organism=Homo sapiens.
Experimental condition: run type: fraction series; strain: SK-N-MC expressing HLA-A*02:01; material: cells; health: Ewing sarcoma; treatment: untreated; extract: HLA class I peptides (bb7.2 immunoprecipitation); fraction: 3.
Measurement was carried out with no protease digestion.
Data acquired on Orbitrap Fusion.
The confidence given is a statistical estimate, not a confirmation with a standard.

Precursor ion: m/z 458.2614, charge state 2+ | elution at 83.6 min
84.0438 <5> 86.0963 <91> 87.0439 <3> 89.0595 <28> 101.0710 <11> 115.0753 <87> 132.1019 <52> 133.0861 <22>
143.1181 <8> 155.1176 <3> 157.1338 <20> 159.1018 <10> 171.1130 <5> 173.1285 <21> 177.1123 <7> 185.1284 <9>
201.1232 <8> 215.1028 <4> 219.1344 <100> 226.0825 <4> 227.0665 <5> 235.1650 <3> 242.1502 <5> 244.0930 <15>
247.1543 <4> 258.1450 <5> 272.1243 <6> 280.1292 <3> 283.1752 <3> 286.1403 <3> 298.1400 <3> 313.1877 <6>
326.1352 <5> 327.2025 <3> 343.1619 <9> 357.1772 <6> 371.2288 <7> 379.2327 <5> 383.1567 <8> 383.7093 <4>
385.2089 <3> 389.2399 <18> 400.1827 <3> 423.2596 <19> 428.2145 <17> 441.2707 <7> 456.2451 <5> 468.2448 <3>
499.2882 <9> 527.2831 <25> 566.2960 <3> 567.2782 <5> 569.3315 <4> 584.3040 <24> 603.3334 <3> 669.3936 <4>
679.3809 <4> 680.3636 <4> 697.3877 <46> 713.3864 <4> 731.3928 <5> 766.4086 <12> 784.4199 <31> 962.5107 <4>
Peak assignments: 84.0438 = imm Q-17 | 86.0963 = imm L/I | 101.0710 = imm Q | 132.1019 = y1 | 143.1181 = GI-28 internal | 157.1338 = a2 | 171.1130 = GI internal | 185.1284 = b2 | 201.1232 = y2-18 | 215.1028 = DV internal | 219.1344 = y2 | 242.1502 = LQ internal | 244.0930 = QD internal | 258.1450 = GIS internal | 272.1243 = DVG internal | 313.1877 = b3 | 343.1619 = QDV internal | 357.1772 = LQD internal | 371.2288 = y4-18 | 385.2089 = DVGI internal | 389.2399 = y4 | 400.1827 = QDVG internal | 428.2145 = b4 | 456.2451 = LQDV internal | 499.2882 = a5 | 527.2831 = b5 | 566.2960 = b6-18 | 567.2782 = b6-17 | 584.3040 = b6 | 603.3334 = y6 | 669.3936 = a7 | 679.3809 = b7-18 | 680.3636 = b7-17 | 697.3877 = b7 | 713.3864 = y7-18 | 731.3928 = y7 | 766.4086 = b8-18 | 784.4199 = b8
Sequence: ALQDVGISL
Conf.: almost certain, 99%
Elemental formula: C40H70N10O14; Error: +1.0 ppm; Intensity explained: 69%; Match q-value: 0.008; Protein: Intermembrane lipid transfer protein VPS13A (VPS13A, Q96RL7); Location: 2527-2535; Residues whose order the peaks leave open: A1-L2